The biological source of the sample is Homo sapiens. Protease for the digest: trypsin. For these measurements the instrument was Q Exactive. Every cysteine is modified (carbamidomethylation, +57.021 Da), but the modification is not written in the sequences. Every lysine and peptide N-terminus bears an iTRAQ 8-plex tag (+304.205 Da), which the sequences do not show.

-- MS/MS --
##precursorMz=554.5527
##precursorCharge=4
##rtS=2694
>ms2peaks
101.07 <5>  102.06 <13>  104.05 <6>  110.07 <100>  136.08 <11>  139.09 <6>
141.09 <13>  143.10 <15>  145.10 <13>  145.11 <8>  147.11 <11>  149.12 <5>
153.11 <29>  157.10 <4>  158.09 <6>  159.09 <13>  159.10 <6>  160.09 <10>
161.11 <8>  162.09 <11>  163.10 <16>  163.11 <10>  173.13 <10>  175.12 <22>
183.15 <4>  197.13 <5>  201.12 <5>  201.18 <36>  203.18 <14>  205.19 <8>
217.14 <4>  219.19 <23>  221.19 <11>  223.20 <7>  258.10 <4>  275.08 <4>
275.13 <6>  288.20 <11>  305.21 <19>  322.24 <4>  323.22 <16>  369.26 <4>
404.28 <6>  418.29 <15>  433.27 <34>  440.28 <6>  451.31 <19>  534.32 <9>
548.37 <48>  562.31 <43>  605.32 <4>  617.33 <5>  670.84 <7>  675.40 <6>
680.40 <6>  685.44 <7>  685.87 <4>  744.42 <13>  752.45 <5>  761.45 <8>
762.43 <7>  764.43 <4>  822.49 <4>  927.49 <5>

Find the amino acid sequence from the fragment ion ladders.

A neutral mass of 2214.182 Da follows from the precursor at m/z 554.5527 with charge 4+.

Series: y; read from: C-terminus; start: water plus a proton (19.018):
y1 451.31: +432.29 = K(+304.21)
y2 548.37: +97.06 = P
y3 685.44: +137.07 = H
y4 822.49: +137.05 = H
Subtract the last y ion from the whole peptide (MH+): 1392.70 = residues left unassigned

b-ion series, N-terminus onward, starting at 1.007 (a proton):
b1 433.27: +432.26 = Q with the terminal +304.21
b2 562.31: +129.04 = E
b3 675.40: +113.09 = L/I
b4 762.43: +87.03 = S

Joining the ladders at b 762.43 and y 822.49: 631.28 = residues left unassigned

Reading, N- to C-terminus: QELS[631.28 Da]HHPK (unresolved stretches are given as masses). L = Leu or Ile.

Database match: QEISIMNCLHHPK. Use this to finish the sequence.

IMNC(cam)L accounts for the 631.28 gap (calc. 631.282).
Total: 2214.186 Da calculated, 2214.182 Da from the precursor.

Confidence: 0.99
Peak labels: {"immonium H": 110.07, "y2+": 548.37, "b2+": 562.31, "b1+": 433.27, "y1+": 451.31, "intact tag": 305.21, "b4-H2O+": 744.42, "immonium E": 102.06, "a2+": 534.32, "y8++": 670.84, "y3+": 685.44, "b4+": 762.43, "immonium M": 104.05, "b3+": 675.40, "immonium Q": 101.07, "y4+": 822.49, "y7++": 605.32}